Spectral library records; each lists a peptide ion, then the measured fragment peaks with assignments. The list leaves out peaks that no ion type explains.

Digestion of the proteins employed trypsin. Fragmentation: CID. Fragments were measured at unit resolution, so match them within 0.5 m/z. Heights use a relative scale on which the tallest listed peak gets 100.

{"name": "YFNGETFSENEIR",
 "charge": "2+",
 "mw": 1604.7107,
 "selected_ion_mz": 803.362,
 "masses": [1319.68, 1318.67, 1296.65, 1295.63, 1278.73, 1182.69, 1181.75, 1125.60, 1124.65, 1075.45, 996.66, 995.57, 895.48, 894.57, 877.61, 859.43, 841.53, 794.46, 748.47, 747.45, 729.41, 721.98, 695.40, 694.30, 660.38, 648.44, 639.56, 611.43, 594.34, 532.43, 531.37, 417.30, 288.21, 283.22],
 "heights": [7, 8, 24, 35, 13, 9, 42, 12, 20, 12, 41, 100, 19, 68, 7, 7, 13, 22, 18, 75, 5, 10, 16, 5, 23, 34, 29, 9, 17, 6, 21, 5, 8, 17],
 "assignment": ["b11 iso1", "b11", "y11 iso1", "y11", "y11-NH3", "y10 iso1", "y10", "y9 iso1", "y9", "b9", "y8 iso1", "y8", "y7 iso1", "y7", "y7-NH3", "b7", "b7-H2O", "precursor-H2O++", "y6 iso1", "y6", "y6-H2O", "y12++", "b6-NH3", "b6-H2O", "y5", "y11++", "y11-H2O++", "b5", "b5-NH3", "y4 iso1", "y4", "y3", "y2", "a2"]}
Confidence: very high

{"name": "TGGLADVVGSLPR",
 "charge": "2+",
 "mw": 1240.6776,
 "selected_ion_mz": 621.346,
 "masses": [952.59, 914.61, 913.60, 843.68, 842.58, 752.54, 727.53, 713.53, 629.40, 628.47, 596.44, 530.38, 529.29, 472.35, 400.25, 385.35, 272.15],
 "heights": [12, 13, 42, 14, 40, 17, 21, 42, 11, 40, 20, 14, 100, 18, 13, 19, 31],
 "assignment": ["b11-H2O", "y9 iso1", "y9", "y8 iso1", "y8", "b9-H2O", "y7", "b8", "y6 iso1", "y6", "b7-H2O", "y5 iso1", "y5", "y4", "b5", "y3", "y2"]}
Confidence: very high

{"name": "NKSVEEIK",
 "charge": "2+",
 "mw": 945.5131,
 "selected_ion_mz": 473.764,
 "masses": [800.55, 705.43, 704.43, 688.44, 687.38, 669.36, 618.42, 617.45, 558.42, 518.38, 465.18, 429.38, 389.31, 371.29, 313.31, 260.28, 226.17, 225.17, 147.20],
 "heights": [2, 10, 50, 6, 14, 4, 2, 8, 3, 3, 100, 6, 5, 2, 2, 16, 9, 6, 2],
 "assignment": ["b7", "y6 iso1", "y6", "b6 iso1", "b6", "b6-H2O", "y5 iso1", "y5", "b5", "y4", "precursor-H2O++", "b4", "y3", "y3-H2O", "b3-NH3", "y2", "b2-NH3", "b2-H2O", "y1"]}
Confidence: very high

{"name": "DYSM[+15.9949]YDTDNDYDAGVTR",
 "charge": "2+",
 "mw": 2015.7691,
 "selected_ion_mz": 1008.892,
 "masses": [1724.80, 1642.52, 1514.69, 1505.69, 1504.71, 1399.61, 1342.72, 1341.81, 1325.71, 1324.70, 1236.49, 1227.70, 1226.69, 1126.67, 1125.51, 993.54, 897.50, 896.49, 892.48, 870.11, 826.59, 817.52, 791.55, 781.42, 773.38, 658.38, 619.43, 618.38, 513.09, 503.34, 495.25, 432.25],
 "heights": [18, 10, 22, 52, 47, 28, 50, 90, 10, 17, 11, 43, 54, 38, 57, 10, 9, 40, 17, 100, 42, 10, 27, 54, 9, 16, 12, 60, 22, 66, 17, 37],
 "assignment": ["b15-NH3", "b14", "b12", "y13 iso1", "y13", "b11", "y12 iso1", "y12", "y12-NH3 iso1", "y12-NH3", "b10", "y11 iso1", "y11", "y10 iso1", "y10", "y9-NH3", "y8 iso1", "y8", "b7", "y15++", "y14++", "y14-H2O++", "b6", "y7", "b6-H2O", "b5-H2O", "y6 iso1", "y6", "b4", "y5", "b4-H2O", "y4"]}
Confidence: very high